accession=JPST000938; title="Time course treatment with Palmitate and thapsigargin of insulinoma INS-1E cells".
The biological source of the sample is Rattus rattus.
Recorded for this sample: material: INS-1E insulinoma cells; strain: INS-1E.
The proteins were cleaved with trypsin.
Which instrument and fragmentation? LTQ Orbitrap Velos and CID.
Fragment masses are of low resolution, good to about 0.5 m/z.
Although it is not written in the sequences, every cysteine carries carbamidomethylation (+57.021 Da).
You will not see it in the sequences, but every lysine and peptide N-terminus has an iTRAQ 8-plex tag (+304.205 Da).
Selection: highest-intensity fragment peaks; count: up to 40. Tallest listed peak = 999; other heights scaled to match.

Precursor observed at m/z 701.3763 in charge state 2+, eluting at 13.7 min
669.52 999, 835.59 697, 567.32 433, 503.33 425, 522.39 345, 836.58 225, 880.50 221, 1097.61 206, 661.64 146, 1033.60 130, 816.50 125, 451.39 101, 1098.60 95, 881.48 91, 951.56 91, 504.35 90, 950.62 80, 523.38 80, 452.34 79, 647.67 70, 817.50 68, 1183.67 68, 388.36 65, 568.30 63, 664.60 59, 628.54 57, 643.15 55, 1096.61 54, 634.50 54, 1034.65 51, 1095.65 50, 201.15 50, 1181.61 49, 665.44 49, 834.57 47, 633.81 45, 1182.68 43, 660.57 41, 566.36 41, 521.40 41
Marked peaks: y5 (835.59) | b2 (567.32) | y2 (522.39) | y5 13C (836.58) | b5 (880.50) | y1 (451.39) | b5 13C (881.48) | b6 (951.56) | y6 (950.62) | y2 13C (523.38) | b1 (452.34) | b2 13C (568.30) | b3 (664.60)
Proposed peptides:
1) M(ox)DPTDAK 0.99
Molecular formula: C45[13C]14H100N14[15N]2O20S
Share of listed intensity explained: 44%
Bond coverage: 5 of 6
Stretches of unproven order: T4-D5